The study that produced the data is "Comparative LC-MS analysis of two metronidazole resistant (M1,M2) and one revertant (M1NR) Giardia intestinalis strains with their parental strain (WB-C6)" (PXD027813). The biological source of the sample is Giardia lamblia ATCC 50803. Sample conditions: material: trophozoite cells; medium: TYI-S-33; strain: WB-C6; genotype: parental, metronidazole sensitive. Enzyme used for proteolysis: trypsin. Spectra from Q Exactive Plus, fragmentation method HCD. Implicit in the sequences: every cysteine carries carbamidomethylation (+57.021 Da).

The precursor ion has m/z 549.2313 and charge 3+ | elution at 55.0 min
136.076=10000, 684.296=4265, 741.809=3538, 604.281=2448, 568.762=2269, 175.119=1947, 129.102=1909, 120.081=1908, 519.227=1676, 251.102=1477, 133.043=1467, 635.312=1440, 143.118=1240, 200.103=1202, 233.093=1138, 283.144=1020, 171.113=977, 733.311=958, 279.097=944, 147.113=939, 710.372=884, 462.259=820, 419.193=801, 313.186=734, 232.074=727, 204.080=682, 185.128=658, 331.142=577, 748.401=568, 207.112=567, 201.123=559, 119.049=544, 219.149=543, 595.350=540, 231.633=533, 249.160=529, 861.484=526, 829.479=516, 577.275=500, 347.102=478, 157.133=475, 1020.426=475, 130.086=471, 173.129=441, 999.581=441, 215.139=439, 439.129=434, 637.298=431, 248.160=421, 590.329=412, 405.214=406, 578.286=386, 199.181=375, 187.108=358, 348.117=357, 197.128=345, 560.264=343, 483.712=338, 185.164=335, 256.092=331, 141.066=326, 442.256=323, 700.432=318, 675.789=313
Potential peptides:
1. YDCAVAEMEDMRR [99%]
Modified residues: only the fixed ones; Share of listed intensity explained: 60%; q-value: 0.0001; Measured neutral mass: 1644.672 Da
Identified fragments:
175.119  y1
462.259  y3
231.633  y3^2+
419.193  y6^2+
483.712  y7^2+
519.227  y8^2+
568.762  y9^2+
604.281  y10^2+
684.296  y11^2+
741.809  y12^2+
279.097  b2
439.129  b3
560.264  y4-NH3
1020.426  y8-NH3
675.789  y11-NH3^2+
251.102  a2
143.118  internal-AV-CO
171.113  internal-AV
204.080  internal-CA-CO
232.074  internal-CA
331.142  internal-CAV
347.102  internal-DCA
133.043  immonium C(cam)
136.076  immonium Y